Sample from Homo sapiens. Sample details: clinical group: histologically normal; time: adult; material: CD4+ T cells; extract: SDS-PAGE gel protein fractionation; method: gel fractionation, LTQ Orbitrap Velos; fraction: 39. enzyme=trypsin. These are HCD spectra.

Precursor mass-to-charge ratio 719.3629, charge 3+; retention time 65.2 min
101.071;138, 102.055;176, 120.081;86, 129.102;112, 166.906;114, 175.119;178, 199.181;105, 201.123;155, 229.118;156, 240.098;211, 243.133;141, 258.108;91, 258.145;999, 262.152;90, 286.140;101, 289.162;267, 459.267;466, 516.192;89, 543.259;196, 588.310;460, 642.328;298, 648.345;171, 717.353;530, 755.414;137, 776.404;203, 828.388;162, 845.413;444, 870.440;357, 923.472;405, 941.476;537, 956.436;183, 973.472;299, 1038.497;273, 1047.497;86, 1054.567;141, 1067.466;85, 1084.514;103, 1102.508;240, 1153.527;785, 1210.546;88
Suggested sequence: [Carbamyl]-TPMGIVLDALEQQEEGINR
Confidence in the match: 99%
Chemical formula: C90H150N26O33S; Calculated monoisotopic mass: 2155.0579 Da; Intensity explained: 65%; Bonds covered: 13 of 18; Protein: PRA1 family protein 3 (ARL6IP5, O75915); Precursor neutral mass: 2155.067 Da; Stretches of unproven order: T1-I5, G16-I17
Interpreted peaks: [(101.071, "Q immonium"), (102.055, "E immonium"), (175.119, "y1"), (201.123, "int(LD-CO)"), (229.118, "int(LD)"), (240.098, "int(EQ-H2O)"), (243.133, "int(LE)"), (258.108, "int(EQ)"), (289.162, "y2"), (459.267, "y4"), (543.259, "b5"), (588.310, "y5"), (642.328, "b6"), (717.353, "y6"), (755.414, "b7"), (828.388, "y7-NH3"), (845.413, "y7"), (870.440, "b8"), (923.472, "b9-H2O"), (941.476, "b9"), (956.436, "y8-NH3"), (973.472, "y8"), (1054.567, "b10"), (1102.508, "y9")]